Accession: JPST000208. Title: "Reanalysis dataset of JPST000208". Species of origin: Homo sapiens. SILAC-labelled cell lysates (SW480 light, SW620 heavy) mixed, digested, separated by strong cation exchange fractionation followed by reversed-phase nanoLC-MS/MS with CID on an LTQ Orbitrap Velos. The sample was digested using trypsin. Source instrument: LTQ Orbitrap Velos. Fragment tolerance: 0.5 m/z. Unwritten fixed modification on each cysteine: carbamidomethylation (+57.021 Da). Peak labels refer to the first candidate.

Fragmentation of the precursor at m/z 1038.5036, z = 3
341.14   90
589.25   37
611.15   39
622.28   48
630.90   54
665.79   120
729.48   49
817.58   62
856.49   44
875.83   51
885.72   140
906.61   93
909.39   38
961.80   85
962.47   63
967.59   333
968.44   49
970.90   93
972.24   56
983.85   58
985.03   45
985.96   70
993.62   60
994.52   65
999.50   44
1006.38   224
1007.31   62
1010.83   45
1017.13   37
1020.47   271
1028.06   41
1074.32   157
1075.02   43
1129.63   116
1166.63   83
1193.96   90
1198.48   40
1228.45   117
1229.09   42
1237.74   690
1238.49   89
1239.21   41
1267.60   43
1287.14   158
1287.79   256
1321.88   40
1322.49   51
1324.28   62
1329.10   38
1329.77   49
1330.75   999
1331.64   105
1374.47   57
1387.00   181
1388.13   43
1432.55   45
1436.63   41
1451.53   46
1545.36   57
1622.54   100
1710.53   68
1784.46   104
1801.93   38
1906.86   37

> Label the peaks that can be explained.
b3 = 341.14 | y5 = 611.15 | b6-H2O = 622.28 | b8 = 856.49 | y16++ = 906.61 | y17-H2O++ or y26-H2O+++ = 961.80 | y9 = 967.59 | y9 M+1 = 968.44 | y17++ = 970.90 | y18++ or y27+++ = 1006.38 | y10-H2O = 1020.47 | b19++ = 1074.32 | y20++ = 1129.63 | y11 = 1166.63 | y21++ = 1193.96 | y22-H2O++ = 1228.45 | y22++ = 1237.74 | y12 = 1329.77 | y24++ = 1330.75 | y25++ = 1387.00 | y26++ = 1451.53

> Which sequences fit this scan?
PDQISVSEFVAETHEDYKAPTASSFTTR
Match confidence: secure, 99%

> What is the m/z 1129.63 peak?
At m/z 1129.63 the ion is y20++, which denotes the last 20 residues (FVAETHEDYKAPTASSFTTR), charge 2+.

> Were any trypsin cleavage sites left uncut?
missed=1; after K18.

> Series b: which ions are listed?
b3, b8 and b19.

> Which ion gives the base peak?
That's y24++ at m/z 1330.75, in other words the last 24 residues (SVSEFVAETHEDYKAPTASSFTTR), charge 2+.